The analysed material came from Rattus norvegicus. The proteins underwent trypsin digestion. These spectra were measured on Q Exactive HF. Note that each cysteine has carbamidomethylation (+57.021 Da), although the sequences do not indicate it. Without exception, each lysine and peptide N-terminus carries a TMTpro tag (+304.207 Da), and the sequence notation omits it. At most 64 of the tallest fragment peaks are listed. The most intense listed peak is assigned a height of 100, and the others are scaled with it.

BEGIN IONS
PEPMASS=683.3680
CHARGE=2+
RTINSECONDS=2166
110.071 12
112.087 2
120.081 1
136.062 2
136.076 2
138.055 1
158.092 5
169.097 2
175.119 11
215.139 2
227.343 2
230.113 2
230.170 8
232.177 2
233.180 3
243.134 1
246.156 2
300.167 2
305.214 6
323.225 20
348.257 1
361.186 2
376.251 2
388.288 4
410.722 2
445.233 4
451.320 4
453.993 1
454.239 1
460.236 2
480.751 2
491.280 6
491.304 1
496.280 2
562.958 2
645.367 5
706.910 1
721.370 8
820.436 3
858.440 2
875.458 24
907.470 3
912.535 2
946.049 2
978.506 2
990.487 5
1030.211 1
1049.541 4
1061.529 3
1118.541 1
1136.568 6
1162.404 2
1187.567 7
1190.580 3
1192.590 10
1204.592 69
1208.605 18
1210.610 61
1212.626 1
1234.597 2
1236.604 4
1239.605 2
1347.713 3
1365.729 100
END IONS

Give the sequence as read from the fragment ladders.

A precursor at m/z 683.3680 with charge 2+ means a neutral mass of 1364.721 Da.

Stepping through the y ions from the C-terminus, beginning from water plus a proton (19.018):
y1 175.119: +156.101 = R
y2 246.156: +71.037 = A
y(n) 645.367: +399.211 = a gap of unknown composition
y(n) 875.458: +230.091 = possibly E + T, or M + V (order not shown)
y(n) 990.487: +115.029 = D
What remains between the final y ion and the whole peptide (MH+)? 375.24 = A with the terminal +304.21

We read the b series from the N-terminus, starting from a proton (1.007):
b1 376.251: +375.244 = A with the terminal +304.21
b2 491.280: +115.029 = D
b4 721.370: +230.090 = possibly E + T, or M + V (order not shown)
b5 820.436: +99.066 = V
b6 907.470: +87.034 = S
b7 978.506: +71.036 = A
b8 1049.541: +71.035 = A
From the last b ion up to MH+ less water: 298.18 = a gap of unknown composition

Across the two ladders, b 1049.541 to the complement of y 246.156: 71.04 = A

What the steps support is AD[230.090]VSAAAAR; they leave the rest open.

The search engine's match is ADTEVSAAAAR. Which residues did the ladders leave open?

The gap of 230.090 is TE, calculated 230.090.
Peptide mass: 1364.722 Da (calculated).

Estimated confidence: 0.99
Fragment annotation: 1365.729 [precursor], 875.458 [y9], 175.119 [y1], 721.370 [b4], 491.280 [b2], 305.214 [intact tag], 158.092 [y1-NH3], 645.367 [y7], 990.487 [y10], 1049.541 [b8], 907.470 [b6], 820.436 [b5], 112.087 [imm. R-NH3], 246.156 [y2], 978.506 [b7], 376.251 [b1], 300.167 [y3-NH3], 858.440 [y9-NH3], 348.257 [a1]